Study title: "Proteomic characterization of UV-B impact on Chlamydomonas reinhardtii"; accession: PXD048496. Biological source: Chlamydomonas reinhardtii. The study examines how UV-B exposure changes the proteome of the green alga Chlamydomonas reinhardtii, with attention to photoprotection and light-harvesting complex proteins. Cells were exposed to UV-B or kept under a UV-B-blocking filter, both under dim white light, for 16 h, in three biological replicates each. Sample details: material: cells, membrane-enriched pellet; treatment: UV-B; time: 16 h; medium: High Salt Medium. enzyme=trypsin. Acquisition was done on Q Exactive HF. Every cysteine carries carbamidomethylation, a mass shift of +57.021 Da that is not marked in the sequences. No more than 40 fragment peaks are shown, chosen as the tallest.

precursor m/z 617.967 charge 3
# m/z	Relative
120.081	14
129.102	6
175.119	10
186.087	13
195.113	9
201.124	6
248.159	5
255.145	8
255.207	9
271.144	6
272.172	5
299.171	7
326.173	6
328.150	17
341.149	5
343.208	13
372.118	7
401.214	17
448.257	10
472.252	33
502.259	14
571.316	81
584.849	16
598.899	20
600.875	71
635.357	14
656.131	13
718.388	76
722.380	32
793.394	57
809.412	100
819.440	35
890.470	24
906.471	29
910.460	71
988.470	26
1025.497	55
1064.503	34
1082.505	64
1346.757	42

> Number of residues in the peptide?
It contains 18 residues.

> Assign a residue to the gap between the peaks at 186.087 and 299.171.
Taking the difference yields 113.084, in agreement with leucine or isoleucine (L/I), residue mass 113.084.

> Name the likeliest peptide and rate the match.
- ANLYADAGADATFVEAPR	very high, 99%

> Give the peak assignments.
imm. F 120.081, y1 175.119, b2 186.087, y2-NH3 255.145, y2 272.172, b3 299.171, y3 343.208, y7-H2O 2+ 401.214, y4 472.252, y5 571.316, y6 718.388, y7 819.440, y8 890.470, y9-NH3 988.470

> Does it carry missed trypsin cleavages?
Missed cleavages: none.

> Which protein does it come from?
Uncharacterized protein (CHLRE_03g200250v5, A8IXQ5), residues 210 to 227.

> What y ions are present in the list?
y1, y2, y3, y4, y5, y6, y7 and y8.